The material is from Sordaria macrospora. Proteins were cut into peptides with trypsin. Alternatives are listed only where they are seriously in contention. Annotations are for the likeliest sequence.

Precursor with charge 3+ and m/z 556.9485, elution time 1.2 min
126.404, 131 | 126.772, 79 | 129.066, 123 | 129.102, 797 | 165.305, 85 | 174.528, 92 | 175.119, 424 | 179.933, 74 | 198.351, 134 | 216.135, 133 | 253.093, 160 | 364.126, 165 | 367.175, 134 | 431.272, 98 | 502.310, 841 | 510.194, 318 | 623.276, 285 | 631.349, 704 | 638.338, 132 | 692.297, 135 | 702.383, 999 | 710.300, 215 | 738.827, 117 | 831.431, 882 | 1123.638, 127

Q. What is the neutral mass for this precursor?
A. (m/z − 1.00728) × 3 = 1667.824 Da.

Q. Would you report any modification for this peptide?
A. None to report.

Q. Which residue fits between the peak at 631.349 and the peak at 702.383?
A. Observed 71.034, residue mass 71.037, matched to alanine (A).

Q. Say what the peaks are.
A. b2 (129.066), y1 (175.119), internal SK (216.135), internal HD (253.093), y3 (431.272), y4 (502.310), b5 (510.194), b6 (623.276), y5 (631.349), b7-18 (692.297), y6 (702.383), b7 (710.300), y7 (831.431)

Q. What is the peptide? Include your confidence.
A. GAEHDISKEAEAQKR (very high, 99%)

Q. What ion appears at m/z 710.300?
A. m/z 710.300 is assigned as b7, that is, the first 7 residues (GAEHDIS), charge 1+.

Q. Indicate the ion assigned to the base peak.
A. Ion y6 is the peak at m/z 702.383: the last 6 residues (AEAQKR), charge 1+.

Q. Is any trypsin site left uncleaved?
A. It contains 2, located after K8 and K14.

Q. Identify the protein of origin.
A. CsbD-like domain-containing protein (SMACR_07519, A0A8S8ZYG0), residues 165 to 179.